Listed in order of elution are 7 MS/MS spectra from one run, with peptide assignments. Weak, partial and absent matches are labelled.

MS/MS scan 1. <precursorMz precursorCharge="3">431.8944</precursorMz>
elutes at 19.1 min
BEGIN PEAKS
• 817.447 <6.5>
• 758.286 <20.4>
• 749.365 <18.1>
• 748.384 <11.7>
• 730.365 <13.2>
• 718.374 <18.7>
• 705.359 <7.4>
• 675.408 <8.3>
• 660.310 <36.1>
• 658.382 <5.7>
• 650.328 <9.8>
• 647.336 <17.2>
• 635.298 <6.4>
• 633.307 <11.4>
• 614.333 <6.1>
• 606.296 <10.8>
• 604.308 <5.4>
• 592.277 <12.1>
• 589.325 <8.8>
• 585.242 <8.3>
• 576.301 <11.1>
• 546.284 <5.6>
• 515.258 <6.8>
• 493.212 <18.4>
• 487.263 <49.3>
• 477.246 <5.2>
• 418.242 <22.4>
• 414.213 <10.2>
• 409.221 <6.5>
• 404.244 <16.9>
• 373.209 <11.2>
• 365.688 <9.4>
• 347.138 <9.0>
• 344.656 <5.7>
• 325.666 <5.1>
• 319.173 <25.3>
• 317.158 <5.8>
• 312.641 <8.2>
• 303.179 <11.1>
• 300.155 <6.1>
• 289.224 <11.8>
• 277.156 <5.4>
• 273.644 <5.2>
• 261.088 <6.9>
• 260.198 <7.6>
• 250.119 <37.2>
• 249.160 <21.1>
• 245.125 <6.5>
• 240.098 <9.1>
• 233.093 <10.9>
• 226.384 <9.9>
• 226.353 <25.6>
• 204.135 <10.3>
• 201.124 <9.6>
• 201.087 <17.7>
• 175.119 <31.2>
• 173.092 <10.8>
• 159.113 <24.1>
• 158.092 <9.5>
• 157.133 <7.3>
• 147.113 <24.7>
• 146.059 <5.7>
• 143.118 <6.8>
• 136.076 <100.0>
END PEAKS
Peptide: LIADYAC[+57.0215]ALQR (35%)
Ions assigned: {"136.076": "imm. Y", "158.092": "y1-NH3", "175.119": "y1", "300.155": "internal-IAD", "303.179": "y2", "576.301": "b5", "647.336": "b6", "718.374": "y6"}

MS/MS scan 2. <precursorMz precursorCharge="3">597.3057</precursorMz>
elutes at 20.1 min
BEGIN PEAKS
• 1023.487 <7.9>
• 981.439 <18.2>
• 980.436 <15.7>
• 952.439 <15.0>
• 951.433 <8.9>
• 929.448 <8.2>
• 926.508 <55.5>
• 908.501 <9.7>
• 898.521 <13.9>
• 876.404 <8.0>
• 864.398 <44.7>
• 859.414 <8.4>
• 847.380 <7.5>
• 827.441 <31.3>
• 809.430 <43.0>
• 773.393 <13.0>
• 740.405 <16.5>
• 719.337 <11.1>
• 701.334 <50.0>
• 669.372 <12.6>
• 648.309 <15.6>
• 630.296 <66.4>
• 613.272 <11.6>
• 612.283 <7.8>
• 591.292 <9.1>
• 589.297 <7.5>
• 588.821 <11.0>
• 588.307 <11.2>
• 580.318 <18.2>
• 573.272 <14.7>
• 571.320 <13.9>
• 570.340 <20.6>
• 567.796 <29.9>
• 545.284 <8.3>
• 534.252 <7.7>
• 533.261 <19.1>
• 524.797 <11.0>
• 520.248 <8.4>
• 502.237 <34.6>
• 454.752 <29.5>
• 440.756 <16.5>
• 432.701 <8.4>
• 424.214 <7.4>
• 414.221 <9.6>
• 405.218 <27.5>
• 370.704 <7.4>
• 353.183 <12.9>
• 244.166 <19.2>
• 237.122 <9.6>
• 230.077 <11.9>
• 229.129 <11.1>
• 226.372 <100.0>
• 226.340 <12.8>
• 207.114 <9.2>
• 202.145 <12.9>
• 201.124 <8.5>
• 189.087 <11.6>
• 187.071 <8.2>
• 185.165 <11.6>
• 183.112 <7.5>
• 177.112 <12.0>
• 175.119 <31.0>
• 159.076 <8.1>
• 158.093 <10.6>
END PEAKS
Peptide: unidentified

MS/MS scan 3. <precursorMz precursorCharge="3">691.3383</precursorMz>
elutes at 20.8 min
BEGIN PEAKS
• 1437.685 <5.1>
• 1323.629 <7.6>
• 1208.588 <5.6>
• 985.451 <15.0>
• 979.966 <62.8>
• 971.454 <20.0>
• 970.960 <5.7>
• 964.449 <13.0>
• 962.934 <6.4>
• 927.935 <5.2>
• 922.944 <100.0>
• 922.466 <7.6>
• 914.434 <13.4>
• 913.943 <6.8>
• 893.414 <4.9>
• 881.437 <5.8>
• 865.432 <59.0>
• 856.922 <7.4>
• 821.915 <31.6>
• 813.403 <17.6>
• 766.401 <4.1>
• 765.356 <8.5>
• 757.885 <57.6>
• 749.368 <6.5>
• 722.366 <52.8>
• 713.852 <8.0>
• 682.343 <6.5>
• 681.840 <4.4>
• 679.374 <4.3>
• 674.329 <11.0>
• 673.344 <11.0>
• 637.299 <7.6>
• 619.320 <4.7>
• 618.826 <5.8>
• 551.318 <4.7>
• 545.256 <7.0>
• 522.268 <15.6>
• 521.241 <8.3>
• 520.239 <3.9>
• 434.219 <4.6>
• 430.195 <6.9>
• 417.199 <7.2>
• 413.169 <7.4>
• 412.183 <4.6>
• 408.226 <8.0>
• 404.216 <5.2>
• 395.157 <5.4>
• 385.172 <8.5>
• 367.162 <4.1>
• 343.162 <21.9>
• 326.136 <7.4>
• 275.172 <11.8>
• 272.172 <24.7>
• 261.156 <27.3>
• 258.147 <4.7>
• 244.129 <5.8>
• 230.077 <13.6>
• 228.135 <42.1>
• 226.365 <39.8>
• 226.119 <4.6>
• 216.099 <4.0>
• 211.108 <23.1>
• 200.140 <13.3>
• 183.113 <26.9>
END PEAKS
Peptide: unassigned

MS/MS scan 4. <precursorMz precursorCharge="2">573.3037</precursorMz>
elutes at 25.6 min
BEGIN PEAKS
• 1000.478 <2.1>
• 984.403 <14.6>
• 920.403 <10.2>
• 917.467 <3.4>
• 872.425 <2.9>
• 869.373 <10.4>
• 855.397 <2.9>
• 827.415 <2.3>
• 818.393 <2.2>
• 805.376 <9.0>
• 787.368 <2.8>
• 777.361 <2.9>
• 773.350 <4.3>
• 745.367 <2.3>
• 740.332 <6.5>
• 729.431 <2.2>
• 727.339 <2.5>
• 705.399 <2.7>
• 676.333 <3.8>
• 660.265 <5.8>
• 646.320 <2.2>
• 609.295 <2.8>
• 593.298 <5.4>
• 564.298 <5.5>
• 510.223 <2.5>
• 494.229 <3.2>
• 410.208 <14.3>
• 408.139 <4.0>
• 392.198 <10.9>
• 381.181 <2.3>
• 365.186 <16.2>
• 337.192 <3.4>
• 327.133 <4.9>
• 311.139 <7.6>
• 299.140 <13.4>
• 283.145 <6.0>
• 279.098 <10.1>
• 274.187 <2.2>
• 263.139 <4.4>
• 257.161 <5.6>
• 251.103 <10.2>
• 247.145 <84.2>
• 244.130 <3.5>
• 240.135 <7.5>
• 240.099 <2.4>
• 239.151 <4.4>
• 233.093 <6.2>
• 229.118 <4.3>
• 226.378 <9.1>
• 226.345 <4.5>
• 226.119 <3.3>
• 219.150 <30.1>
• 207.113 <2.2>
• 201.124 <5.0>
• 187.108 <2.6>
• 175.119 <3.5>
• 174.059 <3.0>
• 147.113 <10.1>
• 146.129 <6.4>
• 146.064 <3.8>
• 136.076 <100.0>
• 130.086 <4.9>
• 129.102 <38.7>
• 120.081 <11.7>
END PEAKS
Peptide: none found
Seems to contain ions of: YDEM[+15.9949]VESMK, charge 2, m/z 574.24; its peaks: y1 147.113, b2 279.098, y3 365.186, b3 408.139, y4 494.229, y5 593.298, y6 740.332, y7 869.373, y8 984.403

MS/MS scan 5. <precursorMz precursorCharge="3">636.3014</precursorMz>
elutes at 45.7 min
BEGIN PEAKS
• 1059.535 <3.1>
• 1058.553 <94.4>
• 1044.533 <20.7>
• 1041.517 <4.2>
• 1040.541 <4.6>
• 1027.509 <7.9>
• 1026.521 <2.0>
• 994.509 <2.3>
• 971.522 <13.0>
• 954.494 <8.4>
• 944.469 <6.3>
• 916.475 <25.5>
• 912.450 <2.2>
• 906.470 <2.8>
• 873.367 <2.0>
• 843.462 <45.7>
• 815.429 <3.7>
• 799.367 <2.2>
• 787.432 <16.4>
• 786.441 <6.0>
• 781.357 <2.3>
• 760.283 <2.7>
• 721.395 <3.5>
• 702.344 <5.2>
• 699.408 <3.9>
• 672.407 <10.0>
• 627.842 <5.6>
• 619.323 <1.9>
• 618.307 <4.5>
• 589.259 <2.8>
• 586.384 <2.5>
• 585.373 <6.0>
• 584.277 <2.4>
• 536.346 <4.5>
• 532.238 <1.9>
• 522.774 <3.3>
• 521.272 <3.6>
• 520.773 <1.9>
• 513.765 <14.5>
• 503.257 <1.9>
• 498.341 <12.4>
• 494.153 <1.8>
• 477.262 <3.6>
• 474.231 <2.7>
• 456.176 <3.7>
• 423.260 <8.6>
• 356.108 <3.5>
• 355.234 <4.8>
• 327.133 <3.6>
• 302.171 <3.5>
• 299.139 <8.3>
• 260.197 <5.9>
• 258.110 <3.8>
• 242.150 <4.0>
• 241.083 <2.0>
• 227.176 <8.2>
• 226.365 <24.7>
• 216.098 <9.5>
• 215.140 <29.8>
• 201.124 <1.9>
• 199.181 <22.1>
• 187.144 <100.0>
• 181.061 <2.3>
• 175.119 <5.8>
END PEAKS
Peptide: C[+57.0215]NAHYNLQNAFNLAEK (45%)
Ions assigned: {"721.395": "y6", "760.283": "b6", "873.367": "b7", "906.470": "y8"}
Apparently also in the isolation window: TLSQGSYLYLK, charge 2, m/z 636.85; its peaks: b2 215.140, y2 260.197, b3 302.171, y3 423.260, y4 536.346, y5 699.408, y6 786.441, y7 843.462, y8 971.522, y9 1058.553

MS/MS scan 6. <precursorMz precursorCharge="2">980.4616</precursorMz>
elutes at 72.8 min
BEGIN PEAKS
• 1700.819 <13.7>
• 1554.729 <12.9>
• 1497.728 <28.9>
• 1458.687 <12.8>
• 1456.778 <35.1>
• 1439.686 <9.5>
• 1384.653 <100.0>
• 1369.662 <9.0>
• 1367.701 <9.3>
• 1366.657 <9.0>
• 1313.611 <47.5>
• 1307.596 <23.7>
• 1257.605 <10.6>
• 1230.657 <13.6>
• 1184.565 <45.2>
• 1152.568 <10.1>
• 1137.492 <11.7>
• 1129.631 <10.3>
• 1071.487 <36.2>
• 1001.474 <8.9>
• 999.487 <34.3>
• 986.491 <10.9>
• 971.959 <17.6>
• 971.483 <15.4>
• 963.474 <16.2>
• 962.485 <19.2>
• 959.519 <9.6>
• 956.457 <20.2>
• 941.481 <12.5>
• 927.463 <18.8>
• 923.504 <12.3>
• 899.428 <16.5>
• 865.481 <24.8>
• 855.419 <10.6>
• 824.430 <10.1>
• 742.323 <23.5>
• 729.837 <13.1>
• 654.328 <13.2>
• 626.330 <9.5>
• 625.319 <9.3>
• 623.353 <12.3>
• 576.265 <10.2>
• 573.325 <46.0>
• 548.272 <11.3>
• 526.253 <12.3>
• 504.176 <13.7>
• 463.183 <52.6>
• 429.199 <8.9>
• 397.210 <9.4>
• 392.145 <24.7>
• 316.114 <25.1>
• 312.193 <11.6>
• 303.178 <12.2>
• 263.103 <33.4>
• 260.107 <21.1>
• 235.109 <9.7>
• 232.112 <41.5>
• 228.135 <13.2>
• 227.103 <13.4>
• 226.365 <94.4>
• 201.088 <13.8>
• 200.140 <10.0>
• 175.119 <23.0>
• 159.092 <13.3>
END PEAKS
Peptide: none found
Seems to contain ions of: C[+57.0215]VEDPETGLC[+57.0215]LLPLTDK, charge 2, m/z 980.47; its peaks: b2 260.107, b4 504.176, y5 573.325, y8 959.519, y10 1129.631, y13 1456.778

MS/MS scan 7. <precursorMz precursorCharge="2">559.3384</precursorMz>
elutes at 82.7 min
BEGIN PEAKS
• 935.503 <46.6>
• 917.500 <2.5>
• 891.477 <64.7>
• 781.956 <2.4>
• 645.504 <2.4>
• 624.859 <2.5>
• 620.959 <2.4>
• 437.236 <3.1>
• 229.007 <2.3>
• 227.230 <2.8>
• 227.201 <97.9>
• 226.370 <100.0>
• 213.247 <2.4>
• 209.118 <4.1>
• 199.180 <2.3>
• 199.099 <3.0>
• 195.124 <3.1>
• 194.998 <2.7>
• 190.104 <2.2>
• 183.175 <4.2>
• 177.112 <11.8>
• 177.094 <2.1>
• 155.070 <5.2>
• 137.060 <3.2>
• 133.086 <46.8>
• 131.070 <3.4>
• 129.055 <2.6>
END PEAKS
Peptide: none found

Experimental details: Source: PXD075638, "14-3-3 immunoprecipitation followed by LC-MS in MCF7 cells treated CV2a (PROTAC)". Sample organism: Homo sapiens. Sample details: strain: MCF7; material: cells; extract: pan-14-3-3 immunoprecipitation. enzyme=trypsin. Instrument: Orbitrap Exploris 480; fragmentation: HCD.